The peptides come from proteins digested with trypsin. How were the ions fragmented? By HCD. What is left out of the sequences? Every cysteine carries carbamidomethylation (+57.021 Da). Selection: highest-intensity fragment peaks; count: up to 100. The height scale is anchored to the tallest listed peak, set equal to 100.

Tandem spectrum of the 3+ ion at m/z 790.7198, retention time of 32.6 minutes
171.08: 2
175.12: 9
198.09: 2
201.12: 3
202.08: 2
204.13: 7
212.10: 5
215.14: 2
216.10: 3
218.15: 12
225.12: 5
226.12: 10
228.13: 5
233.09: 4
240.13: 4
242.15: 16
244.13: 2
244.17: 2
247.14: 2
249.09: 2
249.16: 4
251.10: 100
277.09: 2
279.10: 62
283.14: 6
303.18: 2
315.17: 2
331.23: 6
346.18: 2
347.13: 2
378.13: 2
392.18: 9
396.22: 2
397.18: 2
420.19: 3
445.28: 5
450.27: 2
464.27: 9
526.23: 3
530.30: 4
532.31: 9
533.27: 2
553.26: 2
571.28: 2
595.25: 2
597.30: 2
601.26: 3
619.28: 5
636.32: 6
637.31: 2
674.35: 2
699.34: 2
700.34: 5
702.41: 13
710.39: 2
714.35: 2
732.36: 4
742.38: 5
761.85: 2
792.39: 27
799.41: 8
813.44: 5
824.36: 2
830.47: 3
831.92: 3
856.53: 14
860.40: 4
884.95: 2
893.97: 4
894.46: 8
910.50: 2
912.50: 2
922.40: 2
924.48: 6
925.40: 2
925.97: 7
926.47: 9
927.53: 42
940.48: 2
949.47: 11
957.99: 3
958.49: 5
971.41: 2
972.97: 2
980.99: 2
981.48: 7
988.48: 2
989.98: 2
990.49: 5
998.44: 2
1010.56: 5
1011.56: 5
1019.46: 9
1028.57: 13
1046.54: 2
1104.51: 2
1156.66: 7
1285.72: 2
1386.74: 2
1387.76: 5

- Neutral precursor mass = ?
  2369.138 Da; that is (m/z − 1.00728) times 3.

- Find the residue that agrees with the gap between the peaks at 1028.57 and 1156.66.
  The observed gap, 128.09, agrees with the residue mass of lysine (K), 128.09.

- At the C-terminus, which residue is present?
  Lysine (K).

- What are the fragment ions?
  218.15 = y2; 331.23 = y3; 445.28 = y4; 532.31 = y5; 702.41 = y7; 830.47 = y8; 927.53 = y9; 464.27 = y9^2+; 1028.57 = y10; 1156.66 = y11; 1285.72 = y12; 1386.74 = y13; 831.92 = y15^2+; 925.97 = y17^2+; 989.98 = y18^2+; 1046.54 = y19^2+; 279.10 = b2; 392.18 = b3; 201.12 = y2-NH3; 813.44 = y8-NH3; 910.50 = y9-NH3; 1010.56 = y10-H2O; 1011.56 = y10-NH3; 957.99 = y18-CH4SO^2+; 980.99 = y18-H2O^2+; 981.48 = y18-NH3^2+; 761.85 = b13-H2O^2+; 251.10 = a2; 198.09 = int QS-H2O; 202.08 = int SN; 216.10 = int QS; 226.12 = int PQ; 228.13 = int NL; 242.15 = int IQ; 249.09 = int TM(+15.99); 277.09 = int M(+15.99)E; 283.14 = int PQG; 315.17 = int LSN; 378.13 = int TM(+15.99)E; 396.22 = int PQGL; 597.30 = int PQGLSN; 926.47 = y17^2+ 13C; 958.49 = y18-CH4SO^2+ 13C

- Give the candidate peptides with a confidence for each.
  1. DYIQSTM(+15.99)ETEKTPQGLSNLAK (99%)

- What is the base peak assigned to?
  The peak at m/z 251.10 is a2: the first 2 residues (DY), charge 1+, minus CO.

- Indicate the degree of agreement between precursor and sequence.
  The error is -1.9 ppm relative to the theoretical m/z of 790.7213.

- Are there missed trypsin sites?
  Yes, 1; the enzyme did not cut after K11.

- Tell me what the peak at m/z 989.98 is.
  The peak at m/z 989.98 is y18^2+: the last 18 residues (QSTMETEKTPQGLSNLAK), charge 2+.